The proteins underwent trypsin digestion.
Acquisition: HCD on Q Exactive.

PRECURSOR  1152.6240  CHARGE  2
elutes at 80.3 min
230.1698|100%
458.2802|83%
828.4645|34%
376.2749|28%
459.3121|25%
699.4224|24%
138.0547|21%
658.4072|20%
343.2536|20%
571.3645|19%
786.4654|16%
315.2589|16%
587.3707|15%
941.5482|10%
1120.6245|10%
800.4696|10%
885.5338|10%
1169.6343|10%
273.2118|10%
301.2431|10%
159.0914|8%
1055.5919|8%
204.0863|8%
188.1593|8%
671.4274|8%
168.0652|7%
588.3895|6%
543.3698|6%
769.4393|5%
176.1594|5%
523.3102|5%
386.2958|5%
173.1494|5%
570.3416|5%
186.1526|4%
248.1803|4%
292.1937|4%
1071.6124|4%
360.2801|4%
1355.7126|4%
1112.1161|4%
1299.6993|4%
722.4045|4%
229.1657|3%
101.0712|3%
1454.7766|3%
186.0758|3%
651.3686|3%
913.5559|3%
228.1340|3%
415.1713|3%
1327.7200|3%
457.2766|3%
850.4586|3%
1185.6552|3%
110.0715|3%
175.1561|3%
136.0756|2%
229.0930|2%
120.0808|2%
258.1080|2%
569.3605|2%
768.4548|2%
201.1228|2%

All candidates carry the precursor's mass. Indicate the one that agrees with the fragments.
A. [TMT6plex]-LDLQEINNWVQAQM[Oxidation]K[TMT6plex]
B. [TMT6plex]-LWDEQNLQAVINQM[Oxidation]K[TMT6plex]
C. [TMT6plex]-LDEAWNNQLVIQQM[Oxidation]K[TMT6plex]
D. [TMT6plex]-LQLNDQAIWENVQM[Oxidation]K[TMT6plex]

[TMT6plex]-LDLQEINNWVQAQM[Oxidation]K[TMT6plex], labeled A. Ion types: b and y; matched: 15 for A, 4 for B, 5 for C and 4 for D.

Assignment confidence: 0.99
Assignments:
230.17 → cleaved tag
458.28 → b2
828.46 → b5
376.27 → y1
459.31 → y2-CH4SO
699.42 → b4
658.41 → y4-CH4SO
343.25 → b1
571.36 → b3
786.47 → y5-CH4SO
315.26 → a1
587.37 → y3-CH4SO
941.55 → b6
1120.62 → parent-CH4SO++
800.47 → a5
885.53 → y6-CH4SO
1169.63 → b8
159.09 → Imm-W
1055.59 → b7
671.43 → a4
543.37 → a3
523.31 → y2
1071.61 → y7-CH4SO
1355.71 → b9
1299.70 → y9-CH4SO
722.40 → y4
101.07 → Imm-Q
1454.78 → b10
651.37 → y3
913.56 → a6
228.13 → int. IN
415.17 → int. NNW
1327.72 → a9
850.46 → y5
1185.66 → y8-CH4SO
229.09 → int. NN
258.11 → int. QE